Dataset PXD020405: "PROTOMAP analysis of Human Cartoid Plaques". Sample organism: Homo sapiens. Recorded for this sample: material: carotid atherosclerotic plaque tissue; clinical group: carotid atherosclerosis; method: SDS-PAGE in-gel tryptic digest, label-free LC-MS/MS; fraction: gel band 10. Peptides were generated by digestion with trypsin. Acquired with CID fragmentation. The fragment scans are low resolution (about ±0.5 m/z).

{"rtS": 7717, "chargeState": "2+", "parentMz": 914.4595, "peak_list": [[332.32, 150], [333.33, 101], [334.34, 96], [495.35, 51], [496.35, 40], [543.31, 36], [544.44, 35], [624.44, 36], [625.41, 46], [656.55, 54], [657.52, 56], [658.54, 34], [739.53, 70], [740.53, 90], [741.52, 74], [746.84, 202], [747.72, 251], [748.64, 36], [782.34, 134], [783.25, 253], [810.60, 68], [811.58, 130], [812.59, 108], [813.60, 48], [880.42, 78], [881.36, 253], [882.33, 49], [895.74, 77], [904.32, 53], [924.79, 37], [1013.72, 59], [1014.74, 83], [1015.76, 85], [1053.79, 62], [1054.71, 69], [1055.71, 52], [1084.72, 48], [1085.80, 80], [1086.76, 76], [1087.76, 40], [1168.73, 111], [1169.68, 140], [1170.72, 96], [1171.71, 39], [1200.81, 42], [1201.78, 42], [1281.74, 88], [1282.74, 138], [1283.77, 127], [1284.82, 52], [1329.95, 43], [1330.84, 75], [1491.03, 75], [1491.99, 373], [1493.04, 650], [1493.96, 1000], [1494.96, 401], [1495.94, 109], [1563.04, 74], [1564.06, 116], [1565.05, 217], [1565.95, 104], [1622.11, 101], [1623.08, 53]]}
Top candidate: KLQKQDC(+57.02)SVNMTTFK
Estimated probability: 60%
Lower-ranked matches: none of these 40%
Measured neutral mass: 1826.904 Da
Assigned peaks: 1201.78 [b10]